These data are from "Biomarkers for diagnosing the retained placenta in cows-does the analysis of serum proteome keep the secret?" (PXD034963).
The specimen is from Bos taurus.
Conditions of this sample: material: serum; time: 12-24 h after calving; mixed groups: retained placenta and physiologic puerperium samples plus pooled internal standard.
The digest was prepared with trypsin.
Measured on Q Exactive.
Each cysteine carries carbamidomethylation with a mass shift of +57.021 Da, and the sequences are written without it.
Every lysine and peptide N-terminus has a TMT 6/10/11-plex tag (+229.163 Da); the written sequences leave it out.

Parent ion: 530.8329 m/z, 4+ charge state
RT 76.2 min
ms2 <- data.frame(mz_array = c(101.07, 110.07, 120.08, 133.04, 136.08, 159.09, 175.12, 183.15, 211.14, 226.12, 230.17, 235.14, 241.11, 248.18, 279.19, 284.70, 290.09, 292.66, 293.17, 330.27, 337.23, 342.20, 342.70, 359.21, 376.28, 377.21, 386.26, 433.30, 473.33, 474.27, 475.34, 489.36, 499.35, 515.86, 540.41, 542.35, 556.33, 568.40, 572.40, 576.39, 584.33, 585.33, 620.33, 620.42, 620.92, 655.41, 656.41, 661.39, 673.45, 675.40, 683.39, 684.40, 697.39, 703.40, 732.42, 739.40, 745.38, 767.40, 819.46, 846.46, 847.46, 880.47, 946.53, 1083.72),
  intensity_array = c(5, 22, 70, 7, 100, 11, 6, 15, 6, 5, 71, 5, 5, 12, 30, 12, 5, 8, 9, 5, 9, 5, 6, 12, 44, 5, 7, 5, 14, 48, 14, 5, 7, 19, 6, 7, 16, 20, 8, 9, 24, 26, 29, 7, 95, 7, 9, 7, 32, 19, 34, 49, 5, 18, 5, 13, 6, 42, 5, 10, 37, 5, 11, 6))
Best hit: M[+15.9949]VSGFIPLKPTVK [almost certain]
Mods: oxidation on M1; Molecular formula: C91[13C]12H173N18[15N]3O23S; Theoretical neutral mass: 2119.3048 Da; Precursor mass error: -1.1 ppm; Protein: Alpha-2-macroglobulin (A2M, Q7SIH1); Location: 1422-1434; Measured neutral mass: 2119.302 Da; Order taken from the database: V2-G4
What each peak is:
| m/z | ion |
|---|---|
| 620.92 | y7^2 |
| 230.17 | intact tag |
| 120.08 | immonium F |
| 376.28 | y1 |
| 767.40 | b5 |
| 673.45 | y4 |
| 620.33 | b4 |
| 568.40 | internal-PLK |
| 515.86 | y5^2 |
| 703.40 | b5-CH4SO |
| 556.33 | b4-CH4SO |
| 475.34 | y2 |
| 739.40 | a5 |
| 576.39 | y3 |
| 337.23 | y4^2 |
| 572.40 | y6^2 |
| 377.21 | b1 |
| 880.47 | b6 |